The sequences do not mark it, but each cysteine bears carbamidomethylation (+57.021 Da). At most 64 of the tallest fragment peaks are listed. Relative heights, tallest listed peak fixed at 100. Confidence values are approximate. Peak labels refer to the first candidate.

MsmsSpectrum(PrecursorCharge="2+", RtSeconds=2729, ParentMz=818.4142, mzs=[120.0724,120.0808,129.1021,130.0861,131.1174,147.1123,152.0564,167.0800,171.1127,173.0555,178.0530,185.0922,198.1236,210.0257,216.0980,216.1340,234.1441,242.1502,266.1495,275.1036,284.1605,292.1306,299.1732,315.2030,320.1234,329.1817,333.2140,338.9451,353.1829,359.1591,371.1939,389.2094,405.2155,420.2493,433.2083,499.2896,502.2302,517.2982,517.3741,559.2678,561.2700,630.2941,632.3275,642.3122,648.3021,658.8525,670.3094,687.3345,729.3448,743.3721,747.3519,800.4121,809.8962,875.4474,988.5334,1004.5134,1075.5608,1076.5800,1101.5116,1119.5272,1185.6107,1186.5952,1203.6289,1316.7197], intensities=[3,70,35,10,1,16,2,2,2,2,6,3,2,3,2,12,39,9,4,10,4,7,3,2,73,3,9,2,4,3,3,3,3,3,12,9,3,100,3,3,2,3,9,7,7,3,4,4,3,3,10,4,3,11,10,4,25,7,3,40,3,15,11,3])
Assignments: 147.1123 (y1 +K) | 234.1441 (y2 +S) | 333.2140 (y3 +V) | 420.2493 (y4 +S) | 517.2982 (y5 +P) | 632.3275 (y6 +D) | 747.3519 (y7 +D) | 875.4474 (y8 +K) | 988.5334 (y9 +L) | 1075.5608 (y10 +S) | 1203.6289 (y11 +Q) | 1316.7197 (y12 +I) | 658.8525 (y12++) | 173.0555 (b2 +N(deam)G) | 320.1234 (b3 +F) | 433.2083 (b4 +I) | 561.2700 (b5 +Q) | 648.3021 (b6 +S) | 1004.5134 (b9 +LKD) | 1119.5272 (b10 +D) | 129.1021 (y1-H2O) | 130.0861 (y1-NH3) | 216.1340 (y2-H2O) | 315.2030 (y3-H2O) | 499.2896 (y5-H2O) | 729.3448 (y7-H2O) | 1185.6107 (y11-H2O) | 1186.5952 (y11-NH3) | 630.2941 (b6-H2O) | 743.3721 (b7-H2O) | 1101.5116 (b10-H2O) | 292.1306 (a3) | 405.2155 (a4) | 809.8962 (prec-NH3++) | 167.0800 (int. PS-H2O) | 185.0922 (int. PS) | 216.0980 (int. QS) | 242.1502 (int. IQ) | 266.1495 (int. PSV-H2O) | 284.1605 (int. PSV) | 329.1817 (int. IQS) | 359.1591 (int. KDD) | 371.1939 (int. PSVS) | 120.0808 (Imm-F)
Top candidate: N(deam)GFIQSLKDDPSVSK, 99%
Chemical formula: C71H114N18O26; Calculated monoisotopic mass: 1634.8152 Da; Error: -0.8 ppm; Bonds covered: 13 of 14; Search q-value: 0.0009; Taxon: Staphylococcus aureus; Stretches of unproven order: N1-G2

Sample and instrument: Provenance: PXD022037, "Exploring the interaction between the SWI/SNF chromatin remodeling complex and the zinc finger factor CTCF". The material is from Homo sapiens. Peptides were produced with trypsin as the protease. Instrument: Q Exactive HF; fragmentation: HCD.